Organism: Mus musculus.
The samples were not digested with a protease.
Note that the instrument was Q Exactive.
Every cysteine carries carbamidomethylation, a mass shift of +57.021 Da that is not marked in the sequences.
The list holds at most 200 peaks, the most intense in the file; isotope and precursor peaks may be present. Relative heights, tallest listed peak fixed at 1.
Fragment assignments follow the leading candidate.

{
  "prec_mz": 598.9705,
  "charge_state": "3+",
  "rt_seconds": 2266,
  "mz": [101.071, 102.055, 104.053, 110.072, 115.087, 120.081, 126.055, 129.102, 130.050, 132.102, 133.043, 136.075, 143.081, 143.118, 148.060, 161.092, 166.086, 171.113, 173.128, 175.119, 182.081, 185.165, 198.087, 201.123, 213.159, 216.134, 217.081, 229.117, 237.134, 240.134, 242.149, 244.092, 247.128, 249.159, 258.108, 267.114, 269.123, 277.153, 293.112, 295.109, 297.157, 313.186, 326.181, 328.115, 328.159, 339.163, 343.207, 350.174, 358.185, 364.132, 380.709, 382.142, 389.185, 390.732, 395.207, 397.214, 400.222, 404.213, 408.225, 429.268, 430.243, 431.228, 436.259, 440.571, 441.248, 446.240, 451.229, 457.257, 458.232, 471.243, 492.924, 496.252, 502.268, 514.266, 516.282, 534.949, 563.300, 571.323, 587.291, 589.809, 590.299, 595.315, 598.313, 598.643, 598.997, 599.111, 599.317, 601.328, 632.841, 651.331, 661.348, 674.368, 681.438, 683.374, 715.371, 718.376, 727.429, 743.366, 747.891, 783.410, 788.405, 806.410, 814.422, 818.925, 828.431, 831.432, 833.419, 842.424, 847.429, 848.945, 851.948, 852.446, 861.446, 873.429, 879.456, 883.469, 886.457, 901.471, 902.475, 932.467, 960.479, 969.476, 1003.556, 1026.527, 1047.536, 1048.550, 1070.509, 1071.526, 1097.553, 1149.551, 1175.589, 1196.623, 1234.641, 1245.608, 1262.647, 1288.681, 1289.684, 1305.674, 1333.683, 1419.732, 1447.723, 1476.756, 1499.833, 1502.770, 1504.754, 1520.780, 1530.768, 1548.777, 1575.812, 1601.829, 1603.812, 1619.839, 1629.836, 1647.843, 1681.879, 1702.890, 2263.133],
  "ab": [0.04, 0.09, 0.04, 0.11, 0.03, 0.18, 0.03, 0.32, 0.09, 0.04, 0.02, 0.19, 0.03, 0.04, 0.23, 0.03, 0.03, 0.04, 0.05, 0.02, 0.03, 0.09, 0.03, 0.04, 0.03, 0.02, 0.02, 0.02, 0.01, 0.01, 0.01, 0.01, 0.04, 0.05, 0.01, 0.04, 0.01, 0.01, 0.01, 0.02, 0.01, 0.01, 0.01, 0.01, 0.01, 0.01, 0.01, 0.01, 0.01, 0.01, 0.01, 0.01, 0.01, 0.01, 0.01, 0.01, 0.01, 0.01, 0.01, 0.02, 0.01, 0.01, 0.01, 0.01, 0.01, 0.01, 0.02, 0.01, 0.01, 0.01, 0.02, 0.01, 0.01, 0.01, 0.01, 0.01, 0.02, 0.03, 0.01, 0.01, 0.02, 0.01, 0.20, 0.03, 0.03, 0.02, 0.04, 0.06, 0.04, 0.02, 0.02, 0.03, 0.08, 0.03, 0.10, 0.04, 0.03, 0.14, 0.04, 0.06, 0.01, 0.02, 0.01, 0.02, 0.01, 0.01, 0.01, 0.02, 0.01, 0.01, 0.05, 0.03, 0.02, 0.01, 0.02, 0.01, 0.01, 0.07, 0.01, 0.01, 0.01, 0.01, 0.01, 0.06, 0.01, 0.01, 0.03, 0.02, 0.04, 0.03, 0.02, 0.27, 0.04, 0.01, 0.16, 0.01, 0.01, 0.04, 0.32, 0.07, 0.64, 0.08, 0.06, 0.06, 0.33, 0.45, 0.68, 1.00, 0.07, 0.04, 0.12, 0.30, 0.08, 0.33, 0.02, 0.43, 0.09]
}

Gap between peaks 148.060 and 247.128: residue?
Between the peaks lies a gap of 99.068, matching valine (V), for which the residue mass is 99.068.

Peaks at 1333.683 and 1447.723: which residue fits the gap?
The separation is 114.040, consistent with asparagine (N) at residue mass 114.043.

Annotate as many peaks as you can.
148.060 -> y1, 247.128 -> y2, 343.207 -> b3, 571.323 -> b5, 743.366 -> b7, 1149.551 -> b10, 1262.647 -> b11, 1333.683 -> b12, 1447.723 -> b13, 1548.777 -> b14, 1647.843 -> b15, 130.050 -> y1-H2O, 229.117 -> y2-H2O, 326.181 -> b3-NH3, 969.476 -> b9-NH3, 1245.608 -> b11-NH3, 1530.768 -> b14-H2O, 1629.836 -> b15-H2O, 715.371 -> a7, 1419.732 -> a13, 1520.780 -> a14, 1619.839 -> a15, 173.128 -> int(TV-CO), 201.123 -> int(TV), 249.159 -> int(YI-CO), 277.153 -> int(YI), 102.055 -> imm(E), 136.075 -> imm(Y)

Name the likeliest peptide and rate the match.
SVRVEGDSRYIANTVE (confidence 0.99)